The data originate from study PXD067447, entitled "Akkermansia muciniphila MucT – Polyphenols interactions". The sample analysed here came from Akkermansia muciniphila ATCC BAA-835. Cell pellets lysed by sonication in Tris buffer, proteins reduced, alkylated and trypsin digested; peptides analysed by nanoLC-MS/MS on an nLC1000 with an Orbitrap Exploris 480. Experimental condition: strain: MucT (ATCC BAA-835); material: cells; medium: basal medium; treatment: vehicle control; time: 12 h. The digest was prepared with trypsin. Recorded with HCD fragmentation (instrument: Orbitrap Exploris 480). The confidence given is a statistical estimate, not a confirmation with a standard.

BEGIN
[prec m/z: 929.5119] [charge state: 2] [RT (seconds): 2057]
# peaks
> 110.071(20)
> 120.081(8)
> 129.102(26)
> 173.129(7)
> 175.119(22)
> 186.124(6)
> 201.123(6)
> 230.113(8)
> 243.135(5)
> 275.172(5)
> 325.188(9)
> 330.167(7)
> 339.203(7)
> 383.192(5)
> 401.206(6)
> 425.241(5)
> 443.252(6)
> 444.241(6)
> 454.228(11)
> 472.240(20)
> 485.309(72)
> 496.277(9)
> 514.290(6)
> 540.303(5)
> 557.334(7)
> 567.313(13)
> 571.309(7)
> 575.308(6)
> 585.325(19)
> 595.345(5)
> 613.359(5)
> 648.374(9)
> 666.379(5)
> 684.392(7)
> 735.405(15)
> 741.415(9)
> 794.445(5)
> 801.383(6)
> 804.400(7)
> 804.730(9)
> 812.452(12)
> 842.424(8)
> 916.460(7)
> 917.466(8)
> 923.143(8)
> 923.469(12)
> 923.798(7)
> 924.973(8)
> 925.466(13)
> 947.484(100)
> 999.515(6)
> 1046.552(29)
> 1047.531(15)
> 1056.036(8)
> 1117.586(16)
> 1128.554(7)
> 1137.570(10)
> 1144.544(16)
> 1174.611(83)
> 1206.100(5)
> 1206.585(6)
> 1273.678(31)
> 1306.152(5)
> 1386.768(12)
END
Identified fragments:
y(1)-18: 129.102
internal SL-28: 173.129
internal SL: 201.123
b(3): 230.113
internal LE: 243.135
y(2): 275.172
b(4)-18: 325.188
internal SLE: 330.167
internal PLQ: 339.203
internal AVPD: 383.192
internal ASLE: 401.206
internal SLEL: 443.252
b(5)-18: 454.228
b(5): 472.240
y(4): 485.309
b(6)-18: 567.313
b(6): 585.325
y(5): 648.374
b(7)-18: 666.379
b(7): 684.392
y(6): 735.405
b(8): 741.415
b(9)-18: 794.445
b(9): 812.452
y(8): 947.484
y(9): 1046.552
y(10): 1117.586
y(11): 1174.611
y(12): 1273.678
y(13): 1386.768
Proposed sequence: AASLELVGAVPDSYPLQK
Est. probability: 0.90
Modified residues: none
Molecular formula: C84H136N20O27
Calculated monoisotopic mass: 1856.9884 Da
Bond coverage: 11 of 17
From protein: Asparagine--tRNA ligase (asnS, B2UPZ1)
Observed mass: 1857.009 Da
Stretches of unproven order: A1-S3, L4-E5, P11-D12, P15-L16, Q17-K18